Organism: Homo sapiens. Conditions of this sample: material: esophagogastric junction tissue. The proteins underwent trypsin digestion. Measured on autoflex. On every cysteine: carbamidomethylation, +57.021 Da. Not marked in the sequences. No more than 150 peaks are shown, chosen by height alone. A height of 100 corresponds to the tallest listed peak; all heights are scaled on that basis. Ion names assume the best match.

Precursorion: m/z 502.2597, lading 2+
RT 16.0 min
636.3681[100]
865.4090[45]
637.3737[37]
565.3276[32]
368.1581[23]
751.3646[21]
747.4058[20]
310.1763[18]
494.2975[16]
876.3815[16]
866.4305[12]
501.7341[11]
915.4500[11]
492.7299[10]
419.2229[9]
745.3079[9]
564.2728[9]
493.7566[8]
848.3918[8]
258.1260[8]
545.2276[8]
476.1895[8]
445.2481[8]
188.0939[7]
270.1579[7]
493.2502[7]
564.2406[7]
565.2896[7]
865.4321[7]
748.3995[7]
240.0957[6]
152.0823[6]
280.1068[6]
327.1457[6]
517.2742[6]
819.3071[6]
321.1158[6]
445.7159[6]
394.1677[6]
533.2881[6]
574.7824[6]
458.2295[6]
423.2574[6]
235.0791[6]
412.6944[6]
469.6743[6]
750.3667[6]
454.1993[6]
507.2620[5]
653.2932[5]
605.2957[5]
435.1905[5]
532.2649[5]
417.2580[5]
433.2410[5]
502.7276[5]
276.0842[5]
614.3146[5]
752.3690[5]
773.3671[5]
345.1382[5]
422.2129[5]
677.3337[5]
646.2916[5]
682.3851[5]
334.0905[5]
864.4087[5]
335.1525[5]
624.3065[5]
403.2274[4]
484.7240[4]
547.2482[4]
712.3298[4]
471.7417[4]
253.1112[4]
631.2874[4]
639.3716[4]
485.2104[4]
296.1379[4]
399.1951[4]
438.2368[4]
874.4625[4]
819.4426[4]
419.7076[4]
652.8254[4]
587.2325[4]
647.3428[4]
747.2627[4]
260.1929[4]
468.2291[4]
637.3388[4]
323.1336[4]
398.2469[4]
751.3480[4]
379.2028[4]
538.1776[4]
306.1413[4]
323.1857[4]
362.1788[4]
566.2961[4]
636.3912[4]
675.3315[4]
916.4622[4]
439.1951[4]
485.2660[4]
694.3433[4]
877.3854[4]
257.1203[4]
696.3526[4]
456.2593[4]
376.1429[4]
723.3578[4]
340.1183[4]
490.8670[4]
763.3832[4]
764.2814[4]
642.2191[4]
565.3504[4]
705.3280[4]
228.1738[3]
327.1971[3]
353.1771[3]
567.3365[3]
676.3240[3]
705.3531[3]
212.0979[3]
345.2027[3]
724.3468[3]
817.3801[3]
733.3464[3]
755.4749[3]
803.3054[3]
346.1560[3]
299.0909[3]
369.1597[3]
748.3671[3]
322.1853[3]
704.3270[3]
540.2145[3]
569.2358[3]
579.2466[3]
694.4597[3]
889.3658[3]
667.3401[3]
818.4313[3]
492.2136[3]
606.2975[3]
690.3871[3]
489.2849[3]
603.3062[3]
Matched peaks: 310.18 is y2+ +YK; 423.26 is y3+ +L; 494.30 is y4+ +A; 565.33 is y5+ +A; 636.37 is y6+ +A; 240.10 is b3+ +AN[-17.0265]A; 368.16 is b4+ +Q; 439.20 is b5+ +A; 694.34 is b8+ +AAL; 747.41 is y7-NH3+; 818.43 is y8-NH3+; 915.45 is y9-NH3+; 458.23 is y9-NH3++; 492.21 is b6-H2O+; 564.24 is b7-NH3+; 677.33 is b8-NH3+; 212.10 is a3+; 493.25 is precursor-H2O++; 493.76 is precursor-NH3++; 369.16 is b4+ iso1; 637.37 is y6+ iso1
Interpretation: AN[-17.0265]AQAAALYK, probability 0.60; alternatively ANAQ[-17.0265]AAALYK, probability 0.10
The site of the modification is ambiguous.
Observed mass: 1002.505 Da